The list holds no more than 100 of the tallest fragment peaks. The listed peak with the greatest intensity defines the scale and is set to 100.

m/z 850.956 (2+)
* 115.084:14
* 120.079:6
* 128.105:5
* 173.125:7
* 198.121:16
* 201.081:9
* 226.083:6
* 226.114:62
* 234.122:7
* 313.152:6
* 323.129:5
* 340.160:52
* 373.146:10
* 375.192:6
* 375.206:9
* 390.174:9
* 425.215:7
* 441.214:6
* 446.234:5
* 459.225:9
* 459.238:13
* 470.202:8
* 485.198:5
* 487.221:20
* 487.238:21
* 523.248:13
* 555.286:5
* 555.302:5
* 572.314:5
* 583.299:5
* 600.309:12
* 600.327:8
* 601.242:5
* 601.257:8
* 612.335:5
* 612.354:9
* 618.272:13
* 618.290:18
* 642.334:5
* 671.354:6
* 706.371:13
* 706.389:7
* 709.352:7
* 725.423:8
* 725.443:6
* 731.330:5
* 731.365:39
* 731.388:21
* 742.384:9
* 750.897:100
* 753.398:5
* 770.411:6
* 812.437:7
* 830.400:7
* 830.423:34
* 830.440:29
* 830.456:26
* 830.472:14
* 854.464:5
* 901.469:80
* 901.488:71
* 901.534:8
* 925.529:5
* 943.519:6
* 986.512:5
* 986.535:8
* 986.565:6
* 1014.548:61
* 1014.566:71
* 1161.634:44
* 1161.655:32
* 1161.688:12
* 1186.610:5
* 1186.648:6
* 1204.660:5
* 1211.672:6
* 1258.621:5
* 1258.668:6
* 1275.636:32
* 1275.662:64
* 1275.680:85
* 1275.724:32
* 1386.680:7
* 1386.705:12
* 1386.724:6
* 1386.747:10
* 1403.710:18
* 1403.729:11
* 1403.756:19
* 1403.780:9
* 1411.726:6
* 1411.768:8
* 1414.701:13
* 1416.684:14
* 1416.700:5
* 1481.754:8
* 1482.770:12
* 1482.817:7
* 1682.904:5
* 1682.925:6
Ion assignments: {"120.08": "Imm-F", "173.13": "a2", "201.08": "y2-H2O", "340.16": "internal-PQN", "375.21": "internal-NFL", "390.17": "internal-QNF", "441.21": "internal-TPQN", "446.23": "internal-NFLA", "487.24": "internal-PQNF", "523.25": "b5-NH3", "572.31": "y11-H2O++", "600.31": "internal-PQNFL", "601.26": "y6-NH3", "618.29": "y6", "671.35": "internal-PQNFLA", "706.39": "b13++", "731.37": "y7", "742.38": "y14-NH3++", "750.90": "y14++", "812.44": "y8-H2O", "830.44": "y8", "854.46": "b8-NH3", "901.47": "y9", "1014.57": "y10", "1161.63": "y11", "1258.62": "y12-NH3", "1275.66": "y12", "1386.71": "y13-NH3", "1403.73": "y13", "1411.77": "b13", "1482.77": "y14-H2O", "1482.82": "b14"}
Best candidate: VTPQNFLAVLRGDAEA
Conf.: 0.99
Also possible: none in contention
Mods: none
Share of listed intensity explained: 43%
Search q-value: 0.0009
Order not shown by the fragments: V1-T2, R11-D13, E15-A16

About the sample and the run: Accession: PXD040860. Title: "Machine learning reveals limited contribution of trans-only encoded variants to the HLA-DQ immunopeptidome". The sample was prepared from Homo sapiens. The sample: run type: fraction series; strain: IHW09013; material: HLA-homozygous B lymphoblastoid cells; medium: RPMI with 15% fetal bovine serum and sodium pyruvate; extract: HLA-DQ-bound peptides (SPVL3 antibody affinity eluate); fraction: RP-HPLC fraction 26. Protease treatment was omitted before the peptides were measured. Which instrument? TripleTOF 5600.